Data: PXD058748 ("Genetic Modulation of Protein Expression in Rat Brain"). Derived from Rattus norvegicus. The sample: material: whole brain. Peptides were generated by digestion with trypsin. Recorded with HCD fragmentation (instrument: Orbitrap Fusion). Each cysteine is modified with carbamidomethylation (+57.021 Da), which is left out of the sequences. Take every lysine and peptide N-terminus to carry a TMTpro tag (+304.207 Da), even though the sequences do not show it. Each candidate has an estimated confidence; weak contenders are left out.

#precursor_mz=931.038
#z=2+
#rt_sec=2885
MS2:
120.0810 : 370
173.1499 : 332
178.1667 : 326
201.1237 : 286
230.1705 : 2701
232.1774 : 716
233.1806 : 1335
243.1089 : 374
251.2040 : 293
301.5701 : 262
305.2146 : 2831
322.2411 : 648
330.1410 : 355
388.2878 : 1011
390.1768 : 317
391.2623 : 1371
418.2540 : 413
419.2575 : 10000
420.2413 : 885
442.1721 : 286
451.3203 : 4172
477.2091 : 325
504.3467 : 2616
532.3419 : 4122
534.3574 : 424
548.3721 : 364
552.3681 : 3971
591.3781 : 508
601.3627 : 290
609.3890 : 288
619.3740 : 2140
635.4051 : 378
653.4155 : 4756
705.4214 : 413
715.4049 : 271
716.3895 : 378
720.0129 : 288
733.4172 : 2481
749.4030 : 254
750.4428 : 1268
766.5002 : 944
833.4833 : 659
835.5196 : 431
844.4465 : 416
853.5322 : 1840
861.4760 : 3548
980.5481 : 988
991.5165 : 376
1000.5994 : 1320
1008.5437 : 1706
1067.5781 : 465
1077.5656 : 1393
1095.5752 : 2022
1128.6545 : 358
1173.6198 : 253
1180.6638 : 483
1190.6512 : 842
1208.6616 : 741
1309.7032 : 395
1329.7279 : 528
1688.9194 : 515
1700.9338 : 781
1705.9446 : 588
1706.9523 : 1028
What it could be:
1. NISNQFSITTK - 0.99
Calculated monoisotopic mass: 1860.0602 Da
Intensity explained: 81%
Backbone bonds with an ion: 10 of 10
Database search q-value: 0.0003
Protein match: Secernin 3 (Scrn3, A0A0G2K189)
Protein's organism: Rattus norvegicus
Order not fixed by the main ion series: none
Ion assignments: 120.0810 = F immonium; 201.1237 = internal IS; 243.1089 = internal NQ; 305.2146 = cleaved tag; 330.1410 = internal SNQ; 390.1768 = internal NQF; 391.2623 = a1; 419.2575 = b1; 451.3203 = y1; 477.2091 = internal SNQF; 504.3467 = a2; 532.3419 = b2; 534.3574 = y2-18; 552.3681 = y2; 591.3781 = a3; 601.3627 = b3-18; 619.3740 = b3; 635.4051 = y3-18; 653.4155 = y3; 705.4214 = a4; 715.4049 = b4-18; 716.3895 = b4-17; 733.4172 = b4; 766.5002 = y4; 833.4833 = a5; 835.5196 = y5-18; 844.4465 = b5-17; 853.5322 = y5; 861.4760 = b5; 980.5481 = a6; 991.5165 = b6-17; 1000.5994 = y6; 1008.5437 = b6; 1067.5781 = a7; 1077.5656 = b7-18; 1095.5752 = b7; 1128.6545 = y7; 1180.6638 = a8; 1190.6512 = b8-18; 1208.6616 = b8; 1309.7032 = b9; 1329.7279 = y9